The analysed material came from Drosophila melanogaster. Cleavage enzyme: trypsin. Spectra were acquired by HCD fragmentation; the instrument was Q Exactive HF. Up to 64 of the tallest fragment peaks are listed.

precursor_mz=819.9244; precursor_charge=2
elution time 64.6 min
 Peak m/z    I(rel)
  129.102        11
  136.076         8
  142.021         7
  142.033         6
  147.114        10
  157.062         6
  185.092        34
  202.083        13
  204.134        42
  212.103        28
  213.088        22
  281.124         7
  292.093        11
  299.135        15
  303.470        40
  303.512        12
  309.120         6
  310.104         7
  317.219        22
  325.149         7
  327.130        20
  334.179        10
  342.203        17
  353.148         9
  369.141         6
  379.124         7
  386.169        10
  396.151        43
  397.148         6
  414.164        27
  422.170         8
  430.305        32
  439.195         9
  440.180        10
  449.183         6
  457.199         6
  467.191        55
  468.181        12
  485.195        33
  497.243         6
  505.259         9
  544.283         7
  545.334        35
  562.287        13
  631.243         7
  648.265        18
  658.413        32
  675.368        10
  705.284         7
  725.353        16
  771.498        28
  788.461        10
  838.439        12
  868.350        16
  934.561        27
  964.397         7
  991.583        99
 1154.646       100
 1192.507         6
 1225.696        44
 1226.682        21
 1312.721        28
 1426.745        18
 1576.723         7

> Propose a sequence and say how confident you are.
DPNSAYGYLLDLLGK
Probability: 99%

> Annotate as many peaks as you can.
- y1-H2O, 129.102
- immonium Y, 136.076
- y1, 147.114
- a2, 185.092
- int. NS, 202.083
- y2, 204.134
- int. PN, 212.103
- b2, 213.088
- a3, 299.135
- b3-H2O, 309.120
- b3-NH3, 310.104
- y3, 317.219
- b3, 327.130
- int. GYL, 334.179
- int. LLD, 342.203
- a4, 386.169
- b4-H2O, 396.151
- b4, 414.164
- y4, 430.305
- b5-H2O, 467.191
- b5, 485.195
- int. YGYL, 497.243
- y5, 545.334
- b6-NH3, 631.243
- b6, 648.265
- y6, 658.413
- b7, 705.284
- y7, 771.498
- b8, 868.350
- y8, 934.561
- b9-NH3, 964.397
- y9, 991.583
- y10, 1154.646
- b11-NH3, 1192.507
- y11, 1225.696
- y12, 1312.721
- y13, 1426.745